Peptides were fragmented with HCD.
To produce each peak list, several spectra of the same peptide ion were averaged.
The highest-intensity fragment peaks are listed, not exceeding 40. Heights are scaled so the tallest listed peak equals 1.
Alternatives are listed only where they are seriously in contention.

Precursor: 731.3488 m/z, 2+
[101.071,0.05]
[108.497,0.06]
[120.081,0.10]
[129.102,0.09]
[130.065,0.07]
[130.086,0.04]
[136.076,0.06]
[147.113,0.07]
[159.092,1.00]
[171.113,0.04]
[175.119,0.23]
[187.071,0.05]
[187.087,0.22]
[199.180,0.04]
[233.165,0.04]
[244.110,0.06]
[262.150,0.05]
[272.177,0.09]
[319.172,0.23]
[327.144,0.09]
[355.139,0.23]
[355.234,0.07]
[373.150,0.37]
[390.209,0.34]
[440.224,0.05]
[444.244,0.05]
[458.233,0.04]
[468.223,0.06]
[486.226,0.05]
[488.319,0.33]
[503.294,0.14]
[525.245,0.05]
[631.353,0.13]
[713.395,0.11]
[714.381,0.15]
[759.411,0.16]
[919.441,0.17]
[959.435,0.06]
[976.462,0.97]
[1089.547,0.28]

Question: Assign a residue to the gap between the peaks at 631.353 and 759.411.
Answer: The spacing comes out at 128.058. That corresponds to glutamine (Q), residue mass 128.059.

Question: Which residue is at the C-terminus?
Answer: Arginine [R].

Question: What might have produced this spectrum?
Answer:
  EGWLGC[Carbamidomethyl]QQIAGSR (almost certain, 99%)

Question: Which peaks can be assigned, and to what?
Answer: immonium W = 159.092, y9 = 976.462, b3 = 373.150, y4 = 390.209, y10 = 1089.547, y3 = 319.172, b3-18 = 355.139, y1 = 175.119, y8 = 919.441, y7 = 759.411, y5 = 503.294, y6 = 631.353, int. GW = 244.110, b4-18 = 468.223, b2 = 187.071, immonium Q = 101.071, b5-18 = 525.245, y2 = 262.150, int. LG = 171.113

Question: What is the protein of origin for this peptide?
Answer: Probable 4-deoxy-4-formamido-L-arabinose-phosphoundecaprenol deformylase ArnD (arnD, P76472), residues 284 to 296.